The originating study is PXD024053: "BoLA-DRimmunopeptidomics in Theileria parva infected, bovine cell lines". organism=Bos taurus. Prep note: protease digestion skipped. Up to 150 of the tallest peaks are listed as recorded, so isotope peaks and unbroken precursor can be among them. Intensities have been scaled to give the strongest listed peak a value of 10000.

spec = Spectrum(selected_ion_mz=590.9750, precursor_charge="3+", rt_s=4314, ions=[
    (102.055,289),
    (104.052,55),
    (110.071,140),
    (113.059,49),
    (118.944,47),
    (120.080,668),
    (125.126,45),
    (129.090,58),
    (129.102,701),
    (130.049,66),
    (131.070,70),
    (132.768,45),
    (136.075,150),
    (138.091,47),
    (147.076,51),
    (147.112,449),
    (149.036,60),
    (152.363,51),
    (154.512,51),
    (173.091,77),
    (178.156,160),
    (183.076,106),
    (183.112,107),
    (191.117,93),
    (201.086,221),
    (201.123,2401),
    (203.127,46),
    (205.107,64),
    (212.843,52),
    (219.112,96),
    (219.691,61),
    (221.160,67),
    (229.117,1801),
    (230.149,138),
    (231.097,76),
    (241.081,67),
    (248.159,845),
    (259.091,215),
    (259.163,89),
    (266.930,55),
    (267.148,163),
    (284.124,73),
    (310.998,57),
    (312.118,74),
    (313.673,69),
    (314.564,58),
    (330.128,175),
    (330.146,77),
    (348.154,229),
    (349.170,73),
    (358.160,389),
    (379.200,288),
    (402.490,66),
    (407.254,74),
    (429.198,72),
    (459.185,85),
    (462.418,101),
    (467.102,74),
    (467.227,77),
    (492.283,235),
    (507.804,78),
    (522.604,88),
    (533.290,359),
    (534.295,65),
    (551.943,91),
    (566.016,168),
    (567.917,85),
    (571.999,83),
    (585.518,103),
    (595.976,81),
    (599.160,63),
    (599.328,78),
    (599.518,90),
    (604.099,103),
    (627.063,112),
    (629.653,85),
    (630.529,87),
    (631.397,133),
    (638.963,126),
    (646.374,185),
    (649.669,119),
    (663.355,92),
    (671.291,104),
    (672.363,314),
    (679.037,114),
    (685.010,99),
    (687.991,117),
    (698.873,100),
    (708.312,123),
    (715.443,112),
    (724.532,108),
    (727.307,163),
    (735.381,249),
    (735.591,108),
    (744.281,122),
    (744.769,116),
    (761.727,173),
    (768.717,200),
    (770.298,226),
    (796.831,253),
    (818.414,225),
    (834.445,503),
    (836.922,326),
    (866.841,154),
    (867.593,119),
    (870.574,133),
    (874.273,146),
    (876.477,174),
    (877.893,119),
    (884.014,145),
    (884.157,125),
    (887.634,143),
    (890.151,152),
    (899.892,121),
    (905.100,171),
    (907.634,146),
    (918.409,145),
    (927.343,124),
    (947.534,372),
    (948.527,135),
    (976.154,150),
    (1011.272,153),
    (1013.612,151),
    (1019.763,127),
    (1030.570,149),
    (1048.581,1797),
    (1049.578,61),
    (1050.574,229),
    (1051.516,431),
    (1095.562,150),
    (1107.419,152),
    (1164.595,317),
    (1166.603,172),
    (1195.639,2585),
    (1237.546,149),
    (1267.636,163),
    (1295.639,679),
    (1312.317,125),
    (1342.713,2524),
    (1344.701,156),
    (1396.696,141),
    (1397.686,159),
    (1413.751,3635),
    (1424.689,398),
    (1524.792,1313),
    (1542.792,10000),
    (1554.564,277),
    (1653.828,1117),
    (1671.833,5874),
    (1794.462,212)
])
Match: VEEAFFTLARDIMTK (high, 99%)
Mods: none; Molecular formula: C80H127N19O24S; Calculated monoisotopic mass: 1769.9022 Da; Precursor mass error: +0.5 ppm; Intensity explained: 73%; From protein: Ras-related protein Rab-8B (RAB8B, Q2HJI8); Residues: 158-172; Taxon: Bos taurus; Observed mass: 1769.903 Da; Stretches of unproven order: A9-R10
Fragment ions: 102.055: imm(E); 104.052: imm(M); 120.080: imm(F); 129.102: y1-18; 147.112: y1; 173.091: internal-EA-28; 183.076: internal-EA-18; 191.117: internal-AF-28; 201.086: internal-EA; 201.123: a2; 219.112: internal-AF; 229.117: b2; 230.149: y2-18; 231.097: internal-EE-28; 241.081: internal-EE-18; 248.159: y2; 259.091: internal-EE; 312.118: internal-EEA-18; 330.128: internal-EEA; 330.146: internal-EAF-18; 348.154: internal-EAF; 358.160: b3; 379.200: y3; 429.198: b4; 467.227: internal-AFFT; 492.283: y4; 834.445: y7; 947.534: y8; 1030.570: y9-18; 1048.581: y9; 1049.578: y9 M+1; 1164.595: b10; 1195.639: y10; 1342.713: y11; 1413.751: y12; 1524.792: y13-18; 1542.792: y13; 1653.828: y14-18; 1671.833: y14
Further peaks fit a co-eluting peptide: VVKVFALAANLIAIDSK, charge 3, m/z 591.36; its peaks: 349.170: y3; 533.290: y5; 646.374: y6; 1013.612: b10